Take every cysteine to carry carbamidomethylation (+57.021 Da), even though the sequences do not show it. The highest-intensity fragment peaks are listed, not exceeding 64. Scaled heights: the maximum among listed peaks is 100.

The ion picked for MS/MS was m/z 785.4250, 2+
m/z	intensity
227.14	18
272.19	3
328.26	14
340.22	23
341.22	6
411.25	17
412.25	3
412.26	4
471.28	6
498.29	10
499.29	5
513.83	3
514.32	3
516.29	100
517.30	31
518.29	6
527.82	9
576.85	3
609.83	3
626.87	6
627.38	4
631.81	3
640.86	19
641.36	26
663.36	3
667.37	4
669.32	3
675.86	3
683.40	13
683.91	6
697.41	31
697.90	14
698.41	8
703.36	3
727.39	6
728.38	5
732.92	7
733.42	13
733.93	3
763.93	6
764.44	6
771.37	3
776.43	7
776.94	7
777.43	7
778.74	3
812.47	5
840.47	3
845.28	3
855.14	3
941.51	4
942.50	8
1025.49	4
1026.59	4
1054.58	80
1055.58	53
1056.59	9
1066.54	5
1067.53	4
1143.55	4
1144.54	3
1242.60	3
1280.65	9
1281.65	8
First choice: TLIVDNREIPEIAS - 98%
Modified residues: none; Formula: C68H116N18O24; Intensity explained: 58%; Backbone bonds with an ion: 7 of 13; Organism: Homo sapiens; Precursor neutral mass: 1568.835 Da; Cleavage: one end was not made by the enzyme; Order not shown by the fragments: T1-I3, D5-R7, P10-E11, A13-S14
Peaks accounted for:
- y3-H2O+, 272.19
- b3+, 328.26
- y5-H2O+, 498.29
- a5+, 514.32
- y5+, 516.29
- y5+ 13C, 517.30
- b9++, 527.82
- b11++, 640.86
- b12++, 697.41
- precursor-H2O++, 776.43
- b7+, 812.47
- b8+, 941.51
- a9+, 1026.59
- b9+, 1054.58
- b9+ 13C, 1055.58
- y10+, 1143.55
- y10+ 13C, 1144.54
- y11+, 1242.60
- b11+, 1280.65
- b11+ 13C, 1281.65

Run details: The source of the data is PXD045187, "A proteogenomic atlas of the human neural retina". The sample derives from Homo sapiens. Recorded for this sample: material: neural retina; clinical group: healthy (no visual impairment). Proteolytic enzyme: chymotrypsin. Instrument = timsTOF Pro 2. Fragment tolerance: 0.5 m/z.